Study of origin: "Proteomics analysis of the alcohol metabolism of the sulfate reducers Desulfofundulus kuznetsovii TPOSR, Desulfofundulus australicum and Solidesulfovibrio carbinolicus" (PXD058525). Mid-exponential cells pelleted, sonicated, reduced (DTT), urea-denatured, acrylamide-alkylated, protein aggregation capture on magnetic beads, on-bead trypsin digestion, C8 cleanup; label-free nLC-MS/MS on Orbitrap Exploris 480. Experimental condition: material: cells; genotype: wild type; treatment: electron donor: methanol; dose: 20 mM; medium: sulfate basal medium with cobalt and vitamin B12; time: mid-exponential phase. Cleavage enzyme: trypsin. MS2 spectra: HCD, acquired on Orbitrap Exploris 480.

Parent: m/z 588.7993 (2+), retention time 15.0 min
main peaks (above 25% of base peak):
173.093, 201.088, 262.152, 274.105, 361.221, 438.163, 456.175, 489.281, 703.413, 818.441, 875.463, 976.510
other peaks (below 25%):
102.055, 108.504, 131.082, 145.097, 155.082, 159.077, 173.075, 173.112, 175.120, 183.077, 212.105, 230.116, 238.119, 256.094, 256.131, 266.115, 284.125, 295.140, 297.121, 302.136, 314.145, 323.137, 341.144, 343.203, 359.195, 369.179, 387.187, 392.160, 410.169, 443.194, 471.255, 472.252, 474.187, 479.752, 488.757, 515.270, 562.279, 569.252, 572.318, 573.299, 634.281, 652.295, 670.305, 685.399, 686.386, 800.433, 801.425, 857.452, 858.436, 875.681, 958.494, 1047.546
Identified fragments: 175.120: y(1), 262.152: y(2), 361.221: y(3), 489.281: y(4), 703.413: y(6), 818.441: y(7), 875.463: y(8), 976.510: y(9), 488.757: y(9)^2, 1047.546: y(10), 201.088: b(2), 302.136: b(3), 474.187: b(5), 472.252: y(4)-NH3, 572.318: y(5)-H2O, 573.299: y(5)-NH3, 685.399: y(6)-H2O, 686.386: y(6)-NH3, 343.203: y(6)-H2O^2, 800.433: y(7)-H2O, 857.452: y(8)-H2O, 858.436: y(8)-NH3, 958.494: y(9)-H2O, 479.752: y(9)-H2O^2, 515.270: y(10)-H2O^2, 183.077: b(2)-H2O, 284.125: b(3)-H2O, 341.144: b(4)-H2O, 456.175: b(5)-H2O, 670.305: b(7)-H2O, 102.055: a(1), 173.093: a(2), 131.082: internal-TG-CO, 159.077: internal-TG, 212.105: internal-TQ-H2O, 230.116: internal-TQ, 256.094: internal-TGD-H2O, 274.105: internal-TGD, 387.187: internal-TGDL
Call: EATGDLTQVSR 99%
Elemental formula: C47H81N15O20 | Calculated monoisotopic mass: 1175.5782 Da | Precursor error: +4.9 ppm | Protein: 4-hydroxy-tetrahydrodipicolinate synthase (dapA, A0A4P6HPH8) | Residues: 163-173